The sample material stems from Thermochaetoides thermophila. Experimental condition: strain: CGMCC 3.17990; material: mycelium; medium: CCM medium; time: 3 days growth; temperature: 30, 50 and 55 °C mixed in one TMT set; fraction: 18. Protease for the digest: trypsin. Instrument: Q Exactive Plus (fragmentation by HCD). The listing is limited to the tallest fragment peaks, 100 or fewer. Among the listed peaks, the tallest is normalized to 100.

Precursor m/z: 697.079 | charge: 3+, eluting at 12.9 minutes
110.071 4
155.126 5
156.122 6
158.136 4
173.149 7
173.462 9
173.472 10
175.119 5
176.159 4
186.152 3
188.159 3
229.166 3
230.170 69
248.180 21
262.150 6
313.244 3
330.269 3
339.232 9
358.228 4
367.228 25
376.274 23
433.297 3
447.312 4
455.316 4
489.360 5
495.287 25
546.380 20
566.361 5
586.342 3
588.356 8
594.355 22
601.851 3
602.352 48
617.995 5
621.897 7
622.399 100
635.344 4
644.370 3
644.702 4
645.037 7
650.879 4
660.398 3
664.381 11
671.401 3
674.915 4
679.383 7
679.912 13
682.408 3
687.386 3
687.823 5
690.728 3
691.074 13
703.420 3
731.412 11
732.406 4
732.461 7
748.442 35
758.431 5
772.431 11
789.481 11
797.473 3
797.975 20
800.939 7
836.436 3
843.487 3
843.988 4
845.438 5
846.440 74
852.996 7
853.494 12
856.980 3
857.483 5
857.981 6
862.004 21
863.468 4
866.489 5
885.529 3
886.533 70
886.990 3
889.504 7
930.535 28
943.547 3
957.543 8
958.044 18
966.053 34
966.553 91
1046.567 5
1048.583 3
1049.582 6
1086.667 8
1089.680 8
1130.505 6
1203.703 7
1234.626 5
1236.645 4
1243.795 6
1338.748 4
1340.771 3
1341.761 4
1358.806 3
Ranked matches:
1. [+229.1629]-HQVHDK[+229.1629]PGWGLK[+229.1629] 99%
Modified residues: a TMT 6/10/11-plex tag on the N-terminus, a TMT 6/10/11-plex tag on K6 and a TMT 6/10/11-plex tag on K12 | Elemental formula: C88[13C]12H156N23[15N]3O22 | Species: Chaetomium thermophilum | Neutral mass: 2088.215 Da | Order taken from the database: none
Labelled peaks: 622.399 -> y7^2+; 846.440 -> b5; 886.533 -> y6; 230.170 -> intact tag; 602.352 -> b6^2+; 748.442 -> y9^2+; 495.287 -> b2; 367.228 -> b1; 376.274 -> y1; 594.355 -> b3; 862.004 -> y11^2+; 546.380 -> y3; 797.975 -> y10^2+; 691.074 -> precursor-H2O^3+; 679.912 -> y8^2+; 853.494 -> y11-NH3^2+; 789.481 -> y5; 731.412 -> b4; 772.431 -> b9^2+; 339.232 -> a1; 800.939 -> b10^2+; 679.383 -> b8^2+; 852.996 -> y11-H2O^2+; 1203.703 -> b6; 732.461 -> y4; 857.981 -> b11^2+ iso1; 1243.795 -> y7; 566.361 -> a3; 489.360 -> y2; 857.483 -> b11^2+; 455.316 -> internal K[+229.1629]P; 650.879 -> b7^2+; 110.071 -> immonium H; 1358.806 -> y8; 671.401 -> y8-NH3^2+; 703.420 -> a4